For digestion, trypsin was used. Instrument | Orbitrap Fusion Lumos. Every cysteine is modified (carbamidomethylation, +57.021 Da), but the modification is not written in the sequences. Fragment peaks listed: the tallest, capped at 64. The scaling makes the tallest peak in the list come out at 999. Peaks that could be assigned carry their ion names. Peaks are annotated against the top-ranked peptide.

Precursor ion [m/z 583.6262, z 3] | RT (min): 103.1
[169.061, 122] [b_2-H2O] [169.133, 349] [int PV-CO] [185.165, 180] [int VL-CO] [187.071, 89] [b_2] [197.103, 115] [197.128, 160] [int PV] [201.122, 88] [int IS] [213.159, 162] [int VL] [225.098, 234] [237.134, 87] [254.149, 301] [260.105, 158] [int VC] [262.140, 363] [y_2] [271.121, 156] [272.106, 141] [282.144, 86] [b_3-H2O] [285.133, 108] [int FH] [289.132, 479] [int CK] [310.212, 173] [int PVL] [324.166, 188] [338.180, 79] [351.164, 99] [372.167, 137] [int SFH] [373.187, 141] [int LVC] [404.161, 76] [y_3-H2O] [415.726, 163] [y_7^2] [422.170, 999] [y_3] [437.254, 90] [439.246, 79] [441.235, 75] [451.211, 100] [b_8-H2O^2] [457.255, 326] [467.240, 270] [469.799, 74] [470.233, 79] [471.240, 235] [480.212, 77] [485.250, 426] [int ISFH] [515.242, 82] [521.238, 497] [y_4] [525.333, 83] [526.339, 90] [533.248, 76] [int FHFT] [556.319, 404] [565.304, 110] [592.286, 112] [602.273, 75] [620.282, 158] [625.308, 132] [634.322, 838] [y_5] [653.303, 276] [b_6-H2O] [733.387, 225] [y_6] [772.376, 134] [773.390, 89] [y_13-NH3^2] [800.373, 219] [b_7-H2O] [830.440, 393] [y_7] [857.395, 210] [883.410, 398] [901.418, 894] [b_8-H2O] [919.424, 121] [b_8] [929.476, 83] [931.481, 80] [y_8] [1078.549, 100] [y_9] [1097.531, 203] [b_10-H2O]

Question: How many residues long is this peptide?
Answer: It has 15 residues.

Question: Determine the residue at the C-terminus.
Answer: Aspartate, written D.

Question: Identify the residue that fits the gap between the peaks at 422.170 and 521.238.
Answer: Gap of 99.068 observed, consistent with residue mass 99.068 for valine (V).

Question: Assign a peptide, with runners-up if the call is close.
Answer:
1. EGISFHFTPVLVCKD | firm, 99%

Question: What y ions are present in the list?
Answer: y2, y3, y4, y5, y6, y7, y8 and y9.